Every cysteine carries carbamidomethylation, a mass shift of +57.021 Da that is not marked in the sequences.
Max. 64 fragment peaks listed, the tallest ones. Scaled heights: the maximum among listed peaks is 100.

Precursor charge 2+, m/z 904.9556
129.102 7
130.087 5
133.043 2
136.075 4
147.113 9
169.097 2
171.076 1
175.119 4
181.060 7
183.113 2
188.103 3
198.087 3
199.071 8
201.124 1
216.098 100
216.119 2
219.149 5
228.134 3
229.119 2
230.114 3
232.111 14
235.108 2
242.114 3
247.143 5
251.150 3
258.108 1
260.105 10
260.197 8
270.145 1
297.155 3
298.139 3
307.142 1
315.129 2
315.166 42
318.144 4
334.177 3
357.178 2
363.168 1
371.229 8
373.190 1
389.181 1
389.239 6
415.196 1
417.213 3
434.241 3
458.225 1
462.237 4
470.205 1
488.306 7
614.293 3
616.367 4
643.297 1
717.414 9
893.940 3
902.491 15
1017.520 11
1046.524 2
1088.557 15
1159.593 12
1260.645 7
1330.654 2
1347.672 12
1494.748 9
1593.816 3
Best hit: SQVFSTAADGQTQVEIK - 99%
Mods: none; Species: Homo sapiens; Neutral mass: 1807.897 Da
Identified fragments: y1-H2O = 129.102, y1-NH3 = 130.087, y1 = 147.113, a2 = 188.103, b2-H2O = 198.087, b2-NH3 = 199.071, int VE-CO = 201.124, b2 = 216.098, int VF-CO = 219.149, int QV = 228.134, int VE = 229.119, int QT = 230.114, int FS = 235.108, int VF = 247.143, int AAD = 258.108, y2 = 260.197, b3-H2O = 297.155, b3-NH3 = 298.139, int AADG = 315.129, b3 = 315.166, int VFS = 334.177, int QVE = 357.178, y3-H2O = 371.229, y3 = 389.239, int GQTQ = 415.196, a4 = 434.241, int TQVE = 458.225, b4 = 462.237, y4 = 488.306, y5 = 616.367, y6 = 717.414, y8 = 902.491, y9 = 1017.520, y10 = 1088.557, y11 = 1159.593, y12 = 1260.645, y13-NH3 = 1330.654, y13 = 1347.672, y14 = 1494.748, y15 = 1593.816

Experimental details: Organism: Homo sapiens. Sample conditions: strain: SW1710; material: cultured cells; genotype: empty vector control; health: urothelial carcinoma; medium: DMEM GlutaMAX with 10% fetal calf serum. The peptides result from digestion with trypsin. Spectra were acquired by HCD fragmentation; the instrument was Q Exactive.